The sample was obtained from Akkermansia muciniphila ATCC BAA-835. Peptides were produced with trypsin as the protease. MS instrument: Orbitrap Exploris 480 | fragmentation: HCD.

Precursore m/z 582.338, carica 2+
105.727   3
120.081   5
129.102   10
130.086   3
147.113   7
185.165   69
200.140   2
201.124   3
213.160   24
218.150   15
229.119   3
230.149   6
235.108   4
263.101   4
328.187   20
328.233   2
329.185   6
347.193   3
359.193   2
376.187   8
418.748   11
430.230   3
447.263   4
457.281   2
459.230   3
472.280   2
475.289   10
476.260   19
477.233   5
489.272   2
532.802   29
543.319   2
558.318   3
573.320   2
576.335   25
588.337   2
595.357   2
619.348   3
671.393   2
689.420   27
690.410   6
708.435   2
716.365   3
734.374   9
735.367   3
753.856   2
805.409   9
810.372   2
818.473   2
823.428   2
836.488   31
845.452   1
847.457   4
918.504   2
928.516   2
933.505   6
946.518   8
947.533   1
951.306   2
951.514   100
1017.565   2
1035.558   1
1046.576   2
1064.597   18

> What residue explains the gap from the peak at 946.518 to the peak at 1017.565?
The observed gap, 71.047, agrees with the residue mass of alanine (A), 71.037.

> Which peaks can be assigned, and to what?
147.113 is y1+ +K | 218.150 is y2+ +A | 347.193 is y3+ +E | 475.289 is y4+ +K | 576.335 is y5+ +T | 689.420 is y6+ +L | 836.488 is y7+ +F | 418.748 is y7++ | 951.514 is y8+ +D | 476.260 is y8++ | 1064.597 is y9+ +L | 532.802 is y9++ | 213.160 is b2+ +VL | 328.187 is b3+ +D | 588.337 is b5+ +FL | 946.518 is b8+ +TKE | 1017.565 is b9+ +A | 129.102 is y1-H2O+ | 130.086 is y1-NH3+ | 200.140 is y2-H2O+ | 201.124 is y2-NH3+ | 329.185 is y3-H2O+ | 457.281 is y4-H2O+ | 818.473 is y7-H2O+ | 933.505 is y8-H2O+ | 928.516 is b8-H2O+ | 185.165 is a2+ | 229.119 is int LD | 230.149 is int TK | 235.108 is int DF-CO | 263.101 is int DF | 359.193 is int TKE | 376.187 is int LDF | 430.230 is int TKEA | 472.280 is int LTKE | 477.233 is int DFLT | 489.272 is int LDFL | 120.081 is immonium F

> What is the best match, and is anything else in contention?
VLDFLTKEAK
Confidence: very high, 99%
Other candidates: nothing close

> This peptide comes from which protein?
Trigger factor (tig, B2UQZ3), residues 421 to 430.

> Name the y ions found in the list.
y1, y2, y3, y4, y5, y6, y7, y8 and y9.